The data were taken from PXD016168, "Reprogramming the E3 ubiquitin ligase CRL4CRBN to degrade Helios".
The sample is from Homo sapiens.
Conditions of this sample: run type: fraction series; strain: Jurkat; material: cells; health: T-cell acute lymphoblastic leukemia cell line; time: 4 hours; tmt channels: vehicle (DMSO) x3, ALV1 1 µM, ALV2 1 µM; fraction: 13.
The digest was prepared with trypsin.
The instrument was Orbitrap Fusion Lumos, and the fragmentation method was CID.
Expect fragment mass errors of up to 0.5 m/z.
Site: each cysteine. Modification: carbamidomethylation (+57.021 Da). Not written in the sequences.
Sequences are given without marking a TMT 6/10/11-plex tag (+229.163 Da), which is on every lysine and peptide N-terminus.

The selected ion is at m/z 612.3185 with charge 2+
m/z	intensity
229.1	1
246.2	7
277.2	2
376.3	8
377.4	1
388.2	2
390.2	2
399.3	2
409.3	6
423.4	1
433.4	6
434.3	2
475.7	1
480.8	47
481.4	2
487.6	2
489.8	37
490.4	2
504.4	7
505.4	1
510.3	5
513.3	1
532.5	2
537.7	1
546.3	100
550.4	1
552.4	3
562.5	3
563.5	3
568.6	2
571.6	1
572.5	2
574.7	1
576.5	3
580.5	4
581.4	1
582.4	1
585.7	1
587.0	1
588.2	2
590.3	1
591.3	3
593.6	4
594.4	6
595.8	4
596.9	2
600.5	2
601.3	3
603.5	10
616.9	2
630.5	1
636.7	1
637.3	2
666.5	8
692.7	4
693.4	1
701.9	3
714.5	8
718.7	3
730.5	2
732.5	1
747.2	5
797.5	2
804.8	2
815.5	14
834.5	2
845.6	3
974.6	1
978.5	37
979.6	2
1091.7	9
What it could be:
1) CPNLTYLN (99%)
Elemental formula: C51[13C]4H87N12[15N]O16S
Calculated mass: 1222.6219 Da
Matched intensity: 25%
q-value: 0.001
From protein: Acidic leucine-rich nuclear phosphoprotein 32 family member E (ANP32E, Q9BTT0)
Species: Homo sapiens
Cleavage: one end was not made by the enzyme
Residues the ladder does not order: P2-N3
Fragment matches:
- y2, 246.2
- y3, 409.3
- y4, 510.3
- b3, 601.3
- p-H2O²⁺, 603.5
- b4, 714.5
- b5-H2O, 797.5
- b5, 815.5
- y7, 834.5
- b6, 978.5
- b6 M+1, 979.6
- b7, 1091.7